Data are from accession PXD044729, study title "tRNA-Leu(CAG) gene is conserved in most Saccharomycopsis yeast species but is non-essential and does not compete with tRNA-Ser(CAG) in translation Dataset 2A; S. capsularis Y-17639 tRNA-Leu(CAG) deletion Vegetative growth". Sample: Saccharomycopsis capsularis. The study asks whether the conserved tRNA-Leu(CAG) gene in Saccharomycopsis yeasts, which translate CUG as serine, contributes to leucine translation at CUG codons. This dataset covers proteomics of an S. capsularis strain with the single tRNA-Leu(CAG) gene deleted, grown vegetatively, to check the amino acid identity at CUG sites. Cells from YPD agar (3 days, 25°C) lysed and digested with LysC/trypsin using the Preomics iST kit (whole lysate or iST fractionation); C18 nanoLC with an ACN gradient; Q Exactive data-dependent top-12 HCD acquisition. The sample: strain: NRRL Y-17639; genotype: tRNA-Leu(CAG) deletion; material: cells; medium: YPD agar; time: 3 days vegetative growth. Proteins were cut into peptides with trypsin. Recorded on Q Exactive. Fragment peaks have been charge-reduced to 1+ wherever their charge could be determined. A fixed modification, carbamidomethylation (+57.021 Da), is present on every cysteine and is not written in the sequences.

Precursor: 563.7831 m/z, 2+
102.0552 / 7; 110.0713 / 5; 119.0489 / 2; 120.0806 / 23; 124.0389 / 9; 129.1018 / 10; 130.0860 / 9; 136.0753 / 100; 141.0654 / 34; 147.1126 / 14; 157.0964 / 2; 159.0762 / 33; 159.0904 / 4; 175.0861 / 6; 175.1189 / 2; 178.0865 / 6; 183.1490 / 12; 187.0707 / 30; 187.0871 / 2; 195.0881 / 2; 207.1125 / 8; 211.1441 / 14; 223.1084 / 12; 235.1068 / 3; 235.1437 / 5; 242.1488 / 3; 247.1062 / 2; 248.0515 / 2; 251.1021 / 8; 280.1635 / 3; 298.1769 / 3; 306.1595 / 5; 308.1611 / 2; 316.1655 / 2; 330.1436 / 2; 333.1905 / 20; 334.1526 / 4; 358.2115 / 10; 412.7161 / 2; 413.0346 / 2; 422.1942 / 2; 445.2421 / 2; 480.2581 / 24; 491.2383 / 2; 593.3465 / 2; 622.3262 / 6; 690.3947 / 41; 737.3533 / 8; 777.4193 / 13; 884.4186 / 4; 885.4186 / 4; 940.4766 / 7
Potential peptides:
* GEYSPIFWK [0.99]
Modified residues: none
Bonds covered: 7 of 8
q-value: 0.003
Source protein: Endonuclease/exonuclease/phosphatase domain-containing protein (DASC09_039180, A0AAV5QP68)
Protein positions: 131-139
Precursor neutral mass: 1125.552 Da
Fragment matches:
imm. E 102.0552
imm. F 120.0806
y1-H2O 129.1018
y1-NH3 130.0860
imm. Y 136.0753
y1 147.1126
a2 159.0762
imm. W 159.0904
int. PI-CO 183.1490
b2 187.0707
int. PI 211.1441
int. YS-CO 223.1084
int. YS 251.1021
int. SPI-H2O 280.1635
int. SPI 298.1769
int. FW-CO 306.1595
y2-NH3 316.1655
y2 333.1905
int. FW 334.1526
int. PIF 358.2115
int. SPIF 445.2421
y3 480.2581
y4 593.3465
y5 690.3947
y6 777.4193
y7 940.4766